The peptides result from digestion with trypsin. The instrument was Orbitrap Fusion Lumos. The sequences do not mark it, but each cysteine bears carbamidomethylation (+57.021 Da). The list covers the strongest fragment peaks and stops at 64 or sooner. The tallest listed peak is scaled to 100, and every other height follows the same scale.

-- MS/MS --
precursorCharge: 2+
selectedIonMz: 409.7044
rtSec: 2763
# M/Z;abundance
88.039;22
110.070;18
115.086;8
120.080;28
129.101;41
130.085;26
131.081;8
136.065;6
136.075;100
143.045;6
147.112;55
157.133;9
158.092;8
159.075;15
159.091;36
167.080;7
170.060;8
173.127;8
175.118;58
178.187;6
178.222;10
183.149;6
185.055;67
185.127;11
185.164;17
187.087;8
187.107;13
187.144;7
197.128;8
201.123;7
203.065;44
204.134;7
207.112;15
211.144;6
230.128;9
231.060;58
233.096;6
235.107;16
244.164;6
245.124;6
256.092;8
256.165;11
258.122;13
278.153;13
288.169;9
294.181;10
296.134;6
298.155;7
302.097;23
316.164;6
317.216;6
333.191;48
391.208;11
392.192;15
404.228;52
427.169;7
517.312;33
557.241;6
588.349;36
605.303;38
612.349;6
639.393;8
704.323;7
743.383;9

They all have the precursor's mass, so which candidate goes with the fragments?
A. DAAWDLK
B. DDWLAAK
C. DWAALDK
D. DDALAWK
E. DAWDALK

Option D: DDALAWK.

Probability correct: 0.99
Annotated peaks: {"y1": 147.112, "y2": 333.191, "y3": 404.228, "y4": 517.312, "y5": 588.349, "b2": 231.060, "b3": 302.097, "y1-H2O": 129.101, "y1-NH3": 130.085, "y2-NH3": 316.164, "a1": 88.039, "a2": 203.065, "int. ALA": 256.165, "W immonium": 159.091}